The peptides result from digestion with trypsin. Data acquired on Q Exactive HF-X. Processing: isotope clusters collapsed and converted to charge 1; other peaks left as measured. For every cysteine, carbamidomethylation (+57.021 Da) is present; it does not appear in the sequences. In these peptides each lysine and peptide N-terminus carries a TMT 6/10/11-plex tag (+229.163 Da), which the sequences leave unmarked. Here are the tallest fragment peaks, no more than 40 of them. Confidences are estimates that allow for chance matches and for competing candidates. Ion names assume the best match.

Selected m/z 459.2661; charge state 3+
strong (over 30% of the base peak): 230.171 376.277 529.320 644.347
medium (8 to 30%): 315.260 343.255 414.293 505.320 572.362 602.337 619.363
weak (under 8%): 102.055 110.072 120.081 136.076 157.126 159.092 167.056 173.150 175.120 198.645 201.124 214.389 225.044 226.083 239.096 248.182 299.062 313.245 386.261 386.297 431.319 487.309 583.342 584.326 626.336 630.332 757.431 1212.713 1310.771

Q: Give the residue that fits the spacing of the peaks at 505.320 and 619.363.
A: The interval measures 114.043 and matches asparagine (N), residue mass 114.043.

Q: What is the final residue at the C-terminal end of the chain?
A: Lysine [K].

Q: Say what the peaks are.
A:
m/z 376.277: y1 +K
m/z 505.320: y2 +E
m/z 619.363: y3 +N
m/z 343.255: b1 +L
m/z 414.293: b2 +A
m/z 529.320: b3 +D
m/z 644.347: b4 +D
m/z 757.431: b5 +L
m/z 487.309: y2-H2O
m/z 602.337: y3-NH3
m/z 626.336: b4-H2O
m/z 315.260: a1
m/z 386.297: a2
m/z 102.055: immonium E
m/z 230.171: whole tag

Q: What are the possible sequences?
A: LADDLNEK
Estimated probability: 99%

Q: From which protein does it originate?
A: Myocardin (MYOCD, Q8IZQ8), residues 104 to 111; the same sequence is also encoded elsewhere (other genes: 2).